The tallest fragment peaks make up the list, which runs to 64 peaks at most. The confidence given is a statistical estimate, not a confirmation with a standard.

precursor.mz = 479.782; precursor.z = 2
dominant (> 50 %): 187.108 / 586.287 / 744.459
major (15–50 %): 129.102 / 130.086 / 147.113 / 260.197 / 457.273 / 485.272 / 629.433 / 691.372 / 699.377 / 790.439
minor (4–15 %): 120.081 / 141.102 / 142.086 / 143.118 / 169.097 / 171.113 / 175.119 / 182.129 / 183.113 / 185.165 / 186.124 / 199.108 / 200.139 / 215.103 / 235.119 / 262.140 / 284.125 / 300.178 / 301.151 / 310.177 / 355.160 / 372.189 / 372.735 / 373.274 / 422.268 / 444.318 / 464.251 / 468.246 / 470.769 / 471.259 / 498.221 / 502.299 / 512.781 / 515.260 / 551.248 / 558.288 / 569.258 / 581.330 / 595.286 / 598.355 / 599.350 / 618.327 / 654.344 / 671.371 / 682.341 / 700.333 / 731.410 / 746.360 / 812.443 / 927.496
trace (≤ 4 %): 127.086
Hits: {"DVDK(+57.02)ALLK": 0.90}
Modified residues: carbamidomethylation on K4
Molecular formula: C42H75N11O14
Share of listed intensity explained: 57%
Bond coverage: 7 of 7
Matched peaks:
ion	m/z
a2	187.108
y6	744.459
b5	586.287
y1	147.113
y1-NH3	130.086
y1-H2O	129.102
y2	260.197
y5	629.433
int. DK(+57.02)AL	485.272
y4	444.318
int. DK(+57.02)A	372.189
b5-NH3	569.258
b2	215.103
y7++	422.268
b4-NH3	498.221
y6++	372.735
b6-NH3	682.341
a5	558.288
int. VDK(+57.02)A	471.259
int. DK(+57.02)	301.151
b7	812.443

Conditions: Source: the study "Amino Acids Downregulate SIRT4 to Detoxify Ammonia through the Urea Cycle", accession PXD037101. Species of origin: Mus musculus. Enzyme: trypsin. Instrument and fragmentation method: Orbitrap Fusion Lumos, HCD.